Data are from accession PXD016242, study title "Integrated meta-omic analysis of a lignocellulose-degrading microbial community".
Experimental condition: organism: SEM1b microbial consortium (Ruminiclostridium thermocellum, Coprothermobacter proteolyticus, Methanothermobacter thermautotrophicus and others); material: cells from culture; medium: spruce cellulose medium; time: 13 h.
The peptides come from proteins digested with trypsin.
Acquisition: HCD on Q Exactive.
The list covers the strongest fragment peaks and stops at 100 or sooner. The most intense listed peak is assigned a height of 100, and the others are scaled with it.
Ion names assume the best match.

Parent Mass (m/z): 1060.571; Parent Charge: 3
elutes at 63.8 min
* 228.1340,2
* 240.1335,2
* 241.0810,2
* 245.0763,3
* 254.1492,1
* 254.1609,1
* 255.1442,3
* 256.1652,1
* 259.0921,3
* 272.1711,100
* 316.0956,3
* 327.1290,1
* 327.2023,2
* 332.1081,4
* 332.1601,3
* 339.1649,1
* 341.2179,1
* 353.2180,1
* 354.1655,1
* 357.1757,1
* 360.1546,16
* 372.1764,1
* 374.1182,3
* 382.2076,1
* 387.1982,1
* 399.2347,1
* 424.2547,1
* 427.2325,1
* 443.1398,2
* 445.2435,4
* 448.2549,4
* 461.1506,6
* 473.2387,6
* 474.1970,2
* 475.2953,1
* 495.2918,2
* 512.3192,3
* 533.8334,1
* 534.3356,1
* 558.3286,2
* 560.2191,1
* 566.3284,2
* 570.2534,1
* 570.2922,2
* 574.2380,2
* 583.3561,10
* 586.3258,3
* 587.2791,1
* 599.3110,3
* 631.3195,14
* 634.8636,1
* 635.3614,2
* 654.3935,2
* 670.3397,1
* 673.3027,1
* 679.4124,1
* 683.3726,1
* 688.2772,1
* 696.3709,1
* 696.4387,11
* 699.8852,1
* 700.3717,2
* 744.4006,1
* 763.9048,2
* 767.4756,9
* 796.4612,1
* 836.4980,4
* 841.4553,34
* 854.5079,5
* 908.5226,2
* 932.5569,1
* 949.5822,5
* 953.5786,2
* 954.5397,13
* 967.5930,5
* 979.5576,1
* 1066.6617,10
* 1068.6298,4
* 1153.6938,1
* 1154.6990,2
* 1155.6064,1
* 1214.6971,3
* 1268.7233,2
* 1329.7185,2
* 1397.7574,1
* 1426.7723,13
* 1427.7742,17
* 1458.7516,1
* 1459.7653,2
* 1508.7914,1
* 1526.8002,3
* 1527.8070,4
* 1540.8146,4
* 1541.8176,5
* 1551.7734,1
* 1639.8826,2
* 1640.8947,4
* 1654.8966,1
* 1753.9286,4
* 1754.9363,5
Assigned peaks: 272.1711: y2 +PR; 387.1982: y3 +D; 631.3195: y5 +PF; 744.4006: y6 +L; 841.4553: y7 +P; 954.5397: y8 +L; 1214.6971: y10 +FI; 1329.7185: y11 +D; 1426.7723: y12 +P; 1540.8146: y13 +N; 256.1652: b3 +IAA; 327.2023: b4 +A; 512.3192: b5 +K[Carbamidomethyl]; 583.3561: b6 +A; 696.4387: b7 +I; 767.4756: b8 +A; 854.5079: b9 +S; 967.5930: b10 +L; 1066.6617: b11 +V; 533.8334: b11++; 1153.6938: b12 +S; 1268.7233: b13 +D; 634.8636: b13++; 1397.7574: b14 +E; 1526.8002: b15 +E; 763.9048: b15++; 1639.8826: b16 +L; 1753.9286: b17 +N; 254.1609: y2-H2O; 255.1442: y2-NH3; 495.2918: b5-NH3; 566.3284: b6-NH3; 679.4124: b7-NH3; 836.4980: b9-H2O; 949.5822: b10-H2O; 475.2953: b10-H2O++; 1508.7914: b15-H2O; 228.1340: internal LN; 241.0810: internal EE-H2O; 245.0763: internal DE; 259.0921: internal EE; 327.1290: internal NPD; 332.1081: internal SDE; 339.1649: internal ELN-H2O; 354.1655: internal EEL-H2O; 357.1757: internal ELN; 360.1546: internal PDF; 372.1764: internal EEL; 374.1182: internal DEE; 399.2347: internal AAAK[Carbamidomethyl]; 461.1506: internal SDEE; 473.2387: internal PDFI; 474.1970: internal NPDF; 570.2922: internal PLPFD; 586.3258: internal PDFIL; 683.3726: internal PDFILP; 534.3356: b11++ iso1; 635.3614: b13++ iso1; 1154.6990: b12 iso1; 1427.7742: y12 iso1; 1527.8070: b15 iso1; 1541.8176: y13 iso1; 1640.8947: b16 iso1; 1754.9363: b17 iso1
Peptide candidates: {"IAAAK[Carbamidomethyl]AIASLVSDEELNPDFILPLPFDPR": "highly likely, 90%"}
Modified residues: carbamidomethylation on K5
Molecular formula: C146H231N35O44
Cleavages seen: 23 of 28
Protein match: Malic protein NAD-binding protein (Cthe_0344, A3DCA3)
Protein positions: 341-369
Observed mass: 3178.691 Da